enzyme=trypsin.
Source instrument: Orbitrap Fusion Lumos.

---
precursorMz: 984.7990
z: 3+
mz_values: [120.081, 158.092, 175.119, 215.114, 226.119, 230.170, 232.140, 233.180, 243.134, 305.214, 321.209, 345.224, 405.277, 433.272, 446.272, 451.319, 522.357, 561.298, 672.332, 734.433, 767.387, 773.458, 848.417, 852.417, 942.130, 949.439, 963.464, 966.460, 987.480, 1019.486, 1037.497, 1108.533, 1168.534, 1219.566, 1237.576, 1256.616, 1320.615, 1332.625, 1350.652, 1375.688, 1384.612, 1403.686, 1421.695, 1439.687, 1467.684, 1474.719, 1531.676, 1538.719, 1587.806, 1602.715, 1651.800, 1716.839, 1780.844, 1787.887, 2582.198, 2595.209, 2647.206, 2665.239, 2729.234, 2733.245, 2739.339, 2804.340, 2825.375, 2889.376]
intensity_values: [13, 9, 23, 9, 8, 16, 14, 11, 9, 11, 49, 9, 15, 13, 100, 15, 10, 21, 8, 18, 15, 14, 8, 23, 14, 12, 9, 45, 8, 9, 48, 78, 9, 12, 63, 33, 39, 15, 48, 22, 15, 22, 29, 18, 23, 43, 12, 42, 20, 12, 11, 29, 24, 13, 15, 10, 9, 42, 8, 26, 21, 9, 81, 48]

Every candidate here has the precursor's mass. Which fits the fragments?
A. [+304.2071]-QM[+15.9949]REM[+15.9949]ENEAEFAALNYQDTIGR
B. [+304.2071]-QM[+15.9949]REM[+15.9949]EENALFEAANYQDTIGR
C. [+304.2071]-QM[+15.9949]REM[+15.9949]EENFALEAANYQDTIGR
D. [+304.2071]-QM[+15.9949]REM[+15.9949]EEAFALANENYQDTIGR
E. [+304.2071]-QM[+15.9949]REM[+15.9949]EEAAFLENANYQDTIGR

The answer is [+304.2071]-QM[+15.9949]REM[+15.9949]EENFALEAANYQDTIGR, option C. Looking at matched b and y ions, we get 9 for A, 12 for B, 16 for C, 8 for D and 9 for E.

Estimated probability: 99%
Peaks accounted for:
175.119 y1
232.140 y2
345.224 y3
446.272 y4
561.298 y5
852.417 y7
966.460 y8
1037.497 y9
1108.533 y10
1237.576 y11
1350.652 y12
1421.695 y13
433.272 b1
1384.612 b8
1531.676 b9
1602.715 b10
158.092 y1-NH3
215.114 y2-NH3
672.332 y6-NH3
949.439 y8-NH3
1019.486 y9-H2O
1219.566 y11-H2O
1403.686 y13-H2O
848.417 b4-NH3
1320.615 b8-CH4SO
1467.684 b9-CH4SO
1538.719 b10-CH4SO
1651.800 b11-CH4SO
1780.844 b12-CH4SO
405.277 a1
963.464 prec-CH4SO+++
243.134 LE internal
120.081 immonium F
305.214 whole tag